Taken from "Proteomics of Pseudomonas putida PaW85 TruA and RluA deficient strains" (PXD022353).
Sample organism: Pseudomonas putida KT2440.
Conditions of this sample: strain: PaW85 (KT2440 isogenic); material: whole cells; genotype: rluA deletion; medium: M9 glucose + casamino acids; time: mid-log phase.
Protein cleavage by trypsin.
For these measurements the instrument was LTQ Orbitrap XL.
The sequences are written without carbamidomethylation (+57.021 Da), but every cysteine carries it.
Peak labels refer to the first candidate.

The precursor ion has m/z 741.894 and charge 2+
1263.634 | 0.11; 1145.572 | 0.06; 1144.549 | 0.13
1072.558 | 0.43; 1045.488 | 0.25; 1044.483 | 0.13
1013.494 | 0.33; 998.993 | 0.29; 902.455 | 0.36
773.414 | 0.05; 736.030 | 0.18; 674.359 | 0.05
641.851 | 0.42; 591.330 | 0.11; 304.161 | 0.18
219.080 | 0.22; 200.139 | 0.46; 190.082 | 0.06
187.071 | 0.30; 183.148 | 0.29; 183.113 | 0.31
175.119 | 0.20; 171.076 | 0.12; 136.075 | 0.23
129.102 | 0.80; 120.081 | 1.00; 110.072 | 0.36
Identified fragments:
y1+ +R 175.119
y2+ +E 304.161
y7+ 773.414
y8+ +E 902.455
y10+ +GI 1072.558
y12++ +PL 641.851
Leading candidate: AEPLGIEVVVGDER
Confidence in the match: 0.99
Runners-up: none found
Explained intensity: 22%
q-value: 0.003
Protein match: Glycine dehydrogenase (decarboxylating) 1 (gcvP1, Q88P65)
Organism: Pseudomonas putida
Order not fixed by the main ion series: A1-E2, P3-L4, G5-I6, V8-D12